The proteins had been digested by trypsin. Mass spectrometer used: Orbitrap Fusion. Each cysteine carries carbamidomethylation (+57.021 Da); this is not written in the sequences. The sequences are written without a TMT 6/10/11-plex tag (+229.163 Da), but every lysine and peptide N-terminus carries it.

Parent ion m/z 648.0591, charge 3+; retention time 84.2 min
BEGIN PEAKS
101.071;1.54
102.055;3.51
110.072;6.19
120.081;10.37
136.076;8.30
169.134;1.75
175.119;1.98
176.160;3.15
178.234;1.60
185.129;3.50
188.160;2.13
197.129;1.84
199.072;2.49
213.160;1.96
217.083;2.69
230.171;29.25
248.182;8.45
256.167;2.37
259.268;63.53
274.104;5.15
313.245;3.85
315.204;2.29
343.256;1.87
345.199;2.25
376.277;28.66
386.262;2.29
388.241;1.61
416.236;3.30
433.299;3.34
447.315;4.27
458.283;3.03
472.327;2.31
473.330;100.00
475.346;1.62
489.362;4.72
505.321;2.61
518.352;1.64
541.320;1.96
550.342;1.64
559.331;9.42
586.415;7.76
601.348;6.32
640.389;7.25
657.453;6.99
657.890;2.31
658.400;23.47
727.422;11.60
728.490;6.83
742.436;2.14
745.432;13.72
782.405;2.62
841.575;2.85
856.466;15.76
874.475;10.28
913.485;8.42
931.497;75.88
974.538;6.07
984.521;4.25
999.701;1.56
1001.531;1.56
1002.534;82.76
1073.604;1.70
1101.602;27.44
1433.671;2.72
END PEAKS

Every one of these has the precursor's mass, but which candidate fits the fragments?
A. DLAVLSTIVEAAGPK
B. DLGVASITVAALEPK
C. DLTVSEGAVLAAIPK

Choose C, DLTVSEGAVLAAIPK.

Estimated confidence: confident
Ion assignments: 376.277 is y1+, 473.330 is y2+, 586.415 is y3+, 657.453 is y4+, 728.490 is y5+, 841.575 is y6+, 345.199 is b1+, 458.283 is b2+, 559.331 is b3+, 658.400 is b4+, 745.432 is b5+, 874.475 is b6+, 931.497 is b7+, 1002.534 is b8+, 1101.602 is b9+, 541.320 is b3-H2O+, 640.389 is b4-H2O+, 727.422 is b5-H2O+, 856.466 is b6-H2O+, 913.485 is b7-H2O+, 984.521 is b8-H2O+, 974.538 is a8+, 1073.604 is a9+, 185.129 is int LA, 199.072 is int SE-H2O, 213.160 is int VL, 217.083 is int SE, 256.167 is int LAA, 274.104 is int SEG, 102.055 is imm(E), 230.171 is whole tag